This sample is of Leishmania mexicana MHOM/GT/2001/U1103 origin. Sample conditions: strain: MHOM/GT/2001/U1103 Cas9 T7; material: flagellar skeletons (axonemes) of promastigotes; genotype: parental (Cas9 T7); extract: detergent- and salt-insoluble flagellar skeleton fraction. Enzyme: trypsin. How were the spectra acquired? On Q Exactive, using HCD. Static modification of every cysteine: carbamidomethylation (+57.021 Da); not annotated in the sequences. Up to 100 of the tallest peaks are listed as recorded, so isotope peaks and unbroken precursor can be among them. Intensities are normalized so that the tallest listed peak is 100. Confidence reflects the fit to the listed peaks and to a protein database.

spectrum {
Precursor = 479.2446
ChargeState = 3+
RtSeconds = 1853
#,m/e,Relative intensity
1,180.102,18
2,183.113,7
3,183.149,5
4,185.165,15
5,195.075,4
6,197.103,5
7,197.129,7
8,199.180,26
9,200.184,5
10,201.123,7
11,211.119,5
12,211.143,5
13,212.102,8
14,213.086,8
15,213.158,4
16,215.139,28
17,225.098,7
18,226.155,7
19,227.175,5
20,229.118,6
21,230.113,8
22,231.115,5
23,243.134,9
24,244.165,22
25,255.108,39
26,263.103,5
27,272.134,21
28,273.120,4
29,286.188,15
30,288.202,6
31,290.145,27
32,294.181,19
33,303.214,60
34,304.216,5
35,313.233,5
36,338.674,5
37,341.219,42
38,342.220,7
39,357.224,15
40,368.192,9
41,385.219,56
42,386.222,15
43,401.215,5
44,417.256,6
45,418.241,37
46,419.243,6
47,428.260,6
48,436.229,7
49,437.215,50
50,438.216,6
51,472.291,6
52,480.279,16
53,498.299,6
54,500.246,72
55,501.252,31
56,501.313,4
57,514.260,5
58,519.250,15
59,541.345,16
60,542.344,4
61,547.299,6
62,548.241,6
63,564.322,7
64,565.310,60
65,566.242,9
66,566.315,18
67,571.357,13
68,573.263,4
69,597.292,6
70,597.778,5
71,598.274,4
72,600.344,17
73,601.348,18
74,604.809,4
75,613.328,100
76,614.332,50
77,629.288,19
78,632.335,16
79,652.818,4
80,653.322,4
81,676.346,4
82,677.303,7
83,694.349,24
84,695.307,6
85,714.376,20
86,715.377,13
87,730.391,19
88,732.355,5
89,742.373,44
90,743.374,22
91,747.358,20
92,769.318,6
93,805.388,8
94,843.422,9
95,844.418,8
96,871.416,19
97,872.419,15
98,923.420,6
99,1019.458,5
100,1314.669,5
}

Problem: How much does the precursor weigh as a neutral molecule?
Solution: The expression (m/z − 1.00728) × 3 evaluates to 1434.712 Da.

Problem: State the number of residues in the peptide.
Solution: It contains 11 residues.

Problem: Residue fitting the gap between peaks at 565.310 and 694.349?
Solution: Spacing 129.039 -> glutamate (E), residue mass 129.043.

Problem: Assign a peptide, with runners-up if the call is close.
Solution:
  LDRLDEEFN[+0.9840]RK	0.85
  LDRLDEEFNR[+0.9840]K	0.10
The site of the modification is ambiguous.

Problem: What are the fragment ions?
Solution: 201.12 is a2; 229.12 is b2; 286.19 is y2-NH3; 303.21 is y2; 304.22 is y2 13C; 338.67 is y5-H2O(2+); 357.22 is a3; 368.19 is b3-NH3; 385.22 is b3; 386.22 is b3 13C; 401.22 is y3-NH3; 418.24 is y3; 419.24 is y3 13C; 498.30 is b4; 500.25 is internal DRLD; 501.25 is internal DRLD 13C; 514.26 is internal RLDE; 547.30 is y4-H2O; 565.31 is y4; 566.32 is y4 13C; 613.33 is b5; 614.33 is b5 13C; 652.82 is y10-H2O(2+); 653.32 is y10-H2O(2+) 13C; 676.35 is y5-H2O; 694.35 is y5; 714.38 is a6; 715.38 is a6 13C; 742.37 is b6; 743.37 is b6 13C; 805.39 is y6-H2O; 843.42 is a7; 871.42 is b7; 872.42 is b7 13C